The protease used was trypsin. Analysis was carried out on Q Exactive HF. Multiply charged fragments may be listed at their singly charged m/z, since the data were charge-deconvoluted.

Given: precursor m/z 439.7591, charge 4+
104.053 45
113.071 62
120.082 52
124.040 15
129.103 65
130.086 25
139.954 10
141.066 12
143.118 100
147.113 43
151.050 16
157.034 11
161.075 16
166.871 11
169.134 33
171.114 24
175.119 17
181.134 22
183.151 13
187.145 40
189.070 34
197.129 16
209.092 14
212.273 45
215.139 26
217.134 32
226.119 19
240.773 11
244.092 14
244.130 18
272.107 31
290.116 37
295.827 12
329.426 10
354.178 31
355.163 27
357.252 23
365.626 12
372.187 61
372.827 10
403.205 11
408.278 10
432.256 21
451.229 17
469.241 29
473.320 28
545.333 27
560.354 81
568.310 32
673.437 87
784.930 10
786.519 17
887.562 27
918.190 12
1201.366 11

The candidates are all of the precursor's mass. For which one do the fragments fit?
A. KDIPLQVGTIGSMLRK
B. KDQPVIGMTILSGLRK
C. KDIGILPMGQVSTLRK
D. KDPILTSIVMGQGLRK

Option: B; peptide: KDQPVIGMTILSGLRK.

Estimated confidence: 99%
Annotation: 673.44 (y6), 560.35 (y5), 129.10 (y1-H2O), 372.19 (b3), 104.05 (imm(M)), 147.11 (y1), 290.12 (int(GMT)), 568.31 (b5), 354.18 (b3-H2O), 272.11 (int(GMT-H2O)), 469.24 (b4), 473.32 (y4), 355.16 (b3-NH3), 887.56 (y8), 130.09 (y1-NH3), 226.12 (b2-H2O), 244.13 (b2), 786.52 (y7), 451.23 (b4-H2O)